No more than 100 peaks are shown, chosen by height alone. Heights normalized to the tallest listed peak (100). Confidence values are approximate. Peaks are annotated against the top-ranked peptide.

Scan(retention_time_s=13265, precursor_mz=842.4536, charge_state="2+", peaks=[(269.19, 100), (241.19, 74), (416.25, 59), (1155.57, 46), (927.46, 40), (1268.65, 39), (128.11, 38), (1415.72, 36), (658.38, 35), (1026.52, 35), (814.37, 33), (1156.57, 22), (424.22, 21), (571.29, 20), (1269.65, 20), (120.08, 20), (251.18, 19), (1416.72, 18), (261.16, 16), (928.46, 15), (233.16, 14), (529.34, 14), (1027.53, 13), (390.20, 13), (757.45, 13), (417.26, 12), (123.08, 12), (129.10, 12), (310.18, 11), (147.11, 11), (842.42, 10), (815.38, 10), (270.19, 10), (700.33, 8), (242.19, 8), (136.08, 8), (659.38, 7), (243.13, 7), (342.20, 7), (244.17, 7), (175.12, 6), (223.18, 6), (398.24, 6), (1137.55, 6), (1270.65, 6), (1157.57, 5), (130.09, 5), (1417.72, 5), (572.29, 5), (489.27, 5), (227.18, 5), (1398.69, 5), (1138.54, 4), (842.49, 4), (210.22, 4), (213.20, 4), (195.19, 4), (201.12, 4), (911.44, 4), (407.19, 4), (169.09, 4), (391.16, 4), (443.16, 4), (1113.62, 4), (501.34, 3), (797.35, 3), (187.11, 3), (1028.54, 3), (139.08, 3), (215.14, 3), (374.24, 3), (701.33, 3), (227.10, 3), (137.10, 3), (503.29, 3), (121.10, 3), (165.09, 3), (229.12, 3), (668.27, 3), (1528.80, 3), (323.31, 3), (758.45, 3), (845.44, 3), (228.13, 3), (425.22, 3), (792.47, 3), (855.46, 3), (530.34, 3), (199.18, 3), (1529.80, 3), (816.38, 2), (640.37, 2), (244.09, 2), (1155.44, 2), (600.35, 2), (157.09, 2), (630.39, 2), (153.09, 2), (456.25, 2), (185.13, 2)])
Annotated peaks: 147.11 = y1 +K; 310.18 = y2 +Y; 424.22 = y3 +N; 571.29 = y4 +F; 700.33 = y5 +E; 814.37 = y6 +N; 927.46 = y7 +L; 1026.52 = y8 +V; 1155.57 = y9 +E; 1268.65 = y10 +L; 1415.72 = y11 +F; 1528.80 = y12 +L; 269.19 = b2 +(+42.01)-LL; 416.25 = b3 +F; 529.34 = b4 +L; 658.38 = b5 +E; 757.45 = b6 +V; 1113.62 = b9 +LNE; 129.10 = y1-H2O; 130.09 = y1-NH3; 407.19 = y3-NH3; 797.35 = y6-NH3; 1137.55 = y9-H2O; 1138.54 = y9-NH3; 1398.69 = y11-NH3; 251.18 = b2-H2O; 398.24 = b3-H2O; 640.37 = b5-H2O; 128.11 = a1; 241.19 = a2; 501.34 = a4; 630.39 = a5; 201.12 = EV-CO internal; 215.14 = LE-CO internal; 228.13 = LN internal; 229.12 = EV internal; 233.16 = LF-CO internal; 243.13 = LE internal; 244.09 = NE internal; 261.16 = LF internal; 342.20 = LEV internal; 374.24 = LFL internal; 390.20 = FLE internal; 391.16 = NEF internal; 456.25 = EVLN internal; 489.27 = FLEV internal; 503.29 = LFLE internal; 120.08 = immonium F; 136.08 = immonium Y; 242.19 = a2 iso1; 270.19 = b2 iso1; 417.26 = b3 iso1; 425.22 = y3 iso1; 530.34 = b4 iso1; 572.29 = y4 iso1; 659.38 = b5 iso1; 701.33 = y5 iso1; 758.45 = b6 iso1; 815.38 = y6 iso1; 816.38 = y6 iso2; 928.46 = y7 iso1; 1027.53 = y8 iso1; 1028.54 = y8 iso2; 1156.57 = y9 iso1; 1157.57 = y9 iso2; 1269.65 = y10 iso1; 1270.65 = y10 iso2; 1416.72 = y11 iso1; 1417.72 = y11 iso2; 1529.80 = y12 iso1
Candidate: (+42.01)-LLFLEVLNEFNYK
Confidence in the match: more likely than not
Precursor neutral mass: 1682.893 Da

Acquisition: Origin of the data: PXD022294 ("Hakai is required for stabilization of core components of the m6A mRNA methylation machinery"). Organism(s): Drosophila melanogaster. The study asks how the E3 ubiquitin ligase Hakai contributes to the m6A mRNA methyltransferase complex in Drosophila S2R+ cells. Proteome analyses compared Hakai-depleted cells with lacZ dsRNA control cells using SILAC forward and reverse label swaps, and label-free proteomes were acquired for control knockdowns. Recorded for this sample: strain: S2R+; material: cells; genotype: control knockdown (lacZ dsRNA). The proteins had been digested by trypsin. For these measurements the instrument was Q Exactive Plus and fragmentation was done by HCD.